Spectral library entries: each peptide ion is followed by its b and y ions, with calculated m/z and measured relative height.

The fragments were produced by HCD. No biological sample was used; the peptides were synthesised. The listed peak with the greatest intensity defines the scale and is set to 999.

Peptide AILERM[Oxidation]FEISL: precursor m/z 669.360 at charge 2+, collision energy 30
BEGIN PEAKS
> (132.102 190) (y1)
> (185.128 330) (b2)
> (219.134 999) (y2)
> (298.213 50) (b3)
> (332.218 70) (y3)
> (365.699 10) (b6²⁺)
> (439.234 30) (b7²⁺)
> (503.755 270) (b8²⁺)
> (560.297 30) (b9²⁺)
> (583.356 30) (b5)
> (603.813 80) (b10²⁺)
> (730.392 50) (b6)
> (877.460 120) (b7)
> (911.466 40) (y7)
> (1006.503 959) (b8)
> (1040.508 70) (y8)
> (1119.587 559) (b9)
> (1153.592 130) (y9)
> (1206.619 60) (b10)
END PEAKS

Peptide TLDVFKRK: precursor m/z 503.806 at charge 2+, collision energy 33
BEGIN PEAKS
> (147.113 80) (y1)
> (215.139 200) (b2)
> (289.692 30) (y4²⁺)
> (303.214 70) (y2)
> (330.166 260) (b3)
> (339.227 80) (y5²⁺)
> (396.740 220) (y6²⁺)
> (429.234 30) (b4)
> (430.753 20) (b7²⁺)
> (431.309 90) (y3)
> (453.282 170) (y7²⁺)
> (578.377 360) (y4)
> (677.446 280) (y5)
> (792.473 999) (y6)
> (860.499 20) (b7)
> (905.557 50) (y7)
END PEAKS

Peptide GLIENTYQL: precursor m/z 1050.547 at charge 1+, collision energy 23
BEGIN PEAKS
> (260.160 214) (y2)
> (284.197 107) (b3)
> (413.239 119) (b4)
> (423.224 155) (y3)
> (524.271 190) (y4)
> (527.282 238) (b5)
> (628.330 939) (b6)
> (638.314 392) (y5)
> (767.357 369) (y6)
> (791.393 928) (b7)
> (880.441 166) (y7)
> (919.452 999) (b8)
END PEAKS

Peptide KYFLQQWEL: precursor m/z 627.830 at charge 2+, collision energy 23
BEGIN PEAKS
> (132.102 390) (y1)
> (261.145 210) (y2)
> (292.166 90) (b2)
> (404.721 50) (b6²⁺)
> (439.234 200) (b3)
> (447.224 180) (y3)
> (497.761 220) (b7²⁺)
> (552.318 360) (b4)
> (562.282 500) (b8²⁺)
> (575.282 190) (y4)
> (680.377 370) (b5)
> (703.341 170) (y5)
> (808.435 699) (b6)
> (816.425 60) (y6)
> (963.493 40) (y7)
> (994.515 999) (b7)
> (1123.557 739) (b8)
END PEAKS

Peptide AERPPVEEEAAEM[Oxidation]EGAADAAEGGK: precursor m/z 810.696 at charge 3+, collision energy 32
BEGIN PEAKS
> (147.113 70) (y1)
> (201.087 190) (b2)
> (204.134 80) (y2)
> (261.156 500) (y3)
> (357.188 330) (b3)
> (390.198 350) (y4)
> (454.241 20) (b4)
> (454.727 170) (b8²⁺)
> (461.235 300) (y5)
> (519.249 410) (b9²⁺)
> (532.273 470) (y6)
> (554.767 559) (b10²⁺)
> (561.740 80) (y12²⁺)
> (590.286 280) (b11²⁺)
> (626.262 20) (y13²⁺)
> (647.299 440) (y7)
> (650.362 290) (b6)
> (654.807 180) (b12²⁺)
> (661.780 20) (y14²⁺)
> (697.299 20) (y15²⁺)
> (718.337 659) (y8)
> (728.325 100) (b13²⁺)
> (779.405 360) (b7)
> (789.374 519) (y9)
> (792.846 30) (b14²⁺)
> (821.357 50) (b15²⁺)
> (846.395 999) (y10)
> (856.875 40) (b16²⁺)
> (892.394 30) (b17²⁺)
> (908.447 360) (b8)
> (975.438 509) (y11)
> (985.426 20) (b19²⁺)
> (1037.490 480) (b9)
> (1085.466 20) (b21²⁺)
> (1108.527 500) (b10)
> (1115.500 20) (y22²⁺)
> (1122.473 240) (y12)
> (1179.564 450) (b11)
> (1251.516 90) (y13)
> (1308.607 340) (b12)
> (1322.553 70) (y14)
> (1393.590 30) (y15)
> (1455.642 20) (b13)
END PEAKS

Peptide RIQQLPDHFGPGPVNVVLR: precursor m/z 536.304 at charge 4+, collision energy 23
BEGIN PEAKS
> (175.119 20) (y1)
> (263.658 10) (b4²⁺)
> (288.203 60) (y2)
> (300.695 30) (y5²⁺)
> (320.200 10) (b5²⁺)
> (387.271 210) (y3)
> (398.756 30) (y7²⁺)
> (449.570 30) (b12³⁺)
> (481.921 30) (b13³⁺)
> (486.340 110) (y4)
> (514.944 10) (b14³⁺)
> (526.310 60) (b4)
> (568.304 10) (b9²⁺)
> (585.981 40) (b16³⁺)
> (596.815 50) (b10²⁺)
> (600.383 390) (y5)
> (639.394 10) (b5)
> (673.852 999) (b12²⁺)
> (699.451 40) (y6)
> (752.407 30) (y14²⁺)
> (771.912 150) (b14²⁺)
> (828.934 140) (b15²⁺)
> (878.468 10) (b16²⁺)
END PEAKS

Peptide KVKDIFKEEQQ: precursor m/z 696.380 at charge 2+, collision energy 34
BEGIN PEAKS
> (147.076 999) (y1)
> (228.171 343) (b2)
> (275.135 156) (y2)
> (356.266 187) (b3)
> (471.293 156) (b4)
> (559.316 156) (b9²⁺)
> (582.798 312) (y9²⁺)
> (584.377 250) (b5)
> (623.346 250) (b10²⁺)
> (661.315 343) (y5)
> (731.445 281) (b6)
> (808.384 312) (y6)
> (859.540 94) (b7)
> (921.468 156) (y7)
> (988.583 94) (b8)
> (1036.495 250) (y8)
> (1117.625 187) (b9)
> (1164.589 281) (y9)
> (1245.684 62) (b10)
> (1263.658 94) (y10)
END PEAKS

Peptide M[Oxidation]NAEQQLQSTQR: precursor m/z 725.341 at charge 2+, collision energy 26
BEGIN PEAKS
> (175.119 210) (y1)
> (262.086 849) (b2)
> (303.178 200) (y2)
> (333.123 669) (b3)
> (404.225 230) (y3)
> (462.165 400) (b4)
> (491.257 999) (y4)
> (590.224 190) (b5)
> (619.316 699) (y5)
> (732.400 579) (y6)
> (831.367 100) (b7)
> (860.458 360) (y7)
> (988.517 410) (y8)
> (1117.560 260) (y9)
> (1188.597 180) (y10)
END PEAKS

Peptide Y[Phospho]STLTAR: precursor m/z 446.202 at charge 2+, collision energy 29
BEGIN PEAKS
> (175.119 430) (y1)
> (246.156 240) (y2)
> (331.069 260) (b2)
> (347.204 999) (y3)
> (432.117 250) (b3)
> (460.288 749) (y4)
> (561.336 939) (y5)
> (648.367 460) (y6)
END PEAKS

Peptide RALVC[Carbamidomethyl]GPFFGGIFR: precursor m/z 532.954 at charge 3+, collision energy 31
BEGIN PEAKS
> (175.119 60) (y1)
> (218.139 30) (y3²⁺)
> (220.653 20) (b4²⁺)
> (300.668 20) (b5²⁺)
> (322.187 60) (y2)
> (329.179 70) (b6²⁺)
> (341.230 100) (b3)
> (348.695 60) (y6²⁺)
> (377.705 60) (b7²⁺)
> (435.271 30) (y3)
> (440.298 220) (b4)
> (451.239 20) (b8²⁺)
> (470.756 110) (y8²⁺)
> (492.293 200) (y4)
> (499.266 10) (y9²⁺)
> (549.314 999) (y5)
> (600.329 140) (b5)
> (657.350 909) (b6)
> (696.383 619) (y6)
> (843.451 200) (y7)
> (901.471 320) (b8)
> (940.504 80) (y8)
> (997.525 60) (y9)
END PEAKS